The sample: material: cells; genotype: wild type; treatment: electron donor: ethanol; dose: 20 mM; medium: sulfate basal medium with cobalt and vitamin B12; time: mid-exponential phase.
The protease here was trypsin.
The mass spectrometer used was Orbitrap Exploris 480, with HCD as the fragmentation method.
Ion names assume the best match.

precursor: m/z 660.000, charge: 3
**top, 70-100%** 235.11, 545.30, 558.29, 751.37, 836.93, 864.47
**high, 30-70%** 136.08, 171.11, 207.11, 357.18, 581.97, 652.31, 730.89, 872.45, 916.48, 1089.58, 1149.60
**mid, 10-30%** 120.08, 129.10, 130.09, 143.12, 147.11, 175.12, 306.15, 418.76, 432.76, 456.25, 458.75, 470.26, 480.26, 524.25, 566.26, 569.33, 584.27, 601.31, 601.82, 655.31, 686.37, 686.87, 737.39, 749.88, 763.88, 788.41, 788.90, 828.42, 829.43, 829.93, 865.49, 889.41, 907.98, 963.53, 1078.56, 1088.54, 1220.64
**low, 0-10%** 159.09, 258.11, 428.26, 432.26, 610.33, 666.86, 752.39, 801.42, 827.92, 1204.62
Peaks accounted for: [(147.11, "y1"), (480.26, "y3"), (864.47, "y6"), (1089.58, "y9"), (545.30, "y9++"), (1204.62, "y10"), (666.86, "y11++"), (730.89, "y13++"), (788.41, "y14++"), (836.93, "y15++"), (558.29, "y15+++"), (872.45, "y16++"), (581.97, "y16+++"), (907.98, "y17++"), (235.11, "b2"), (306.15, "b3"), (889.41, "b9"), (749.88, "b15++"), (129.10, "y1-H2O"), (130.09, "y1-NH3"), (827.92, "y15-H2O++"), (828.42, "y15-NH3++"), (207.11, "a2"), (610.33, "int(PAGRLD)"), (120.08, "imm. F"), (136.08, "imm. Y"), (159.09, "imm. W")]
Match: YAAPDGAKDPAGRLDFWK
Probability: 90%
PTMs: none
Bond coverage: 11 of 17
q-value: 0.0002
From protein: Cytochrome C (C3Y92_04105, A0A4P6HHI8)
Residues: 505-522
Stretches of unproven order: G6-A7, P10-G12, R13-D15, F16-W17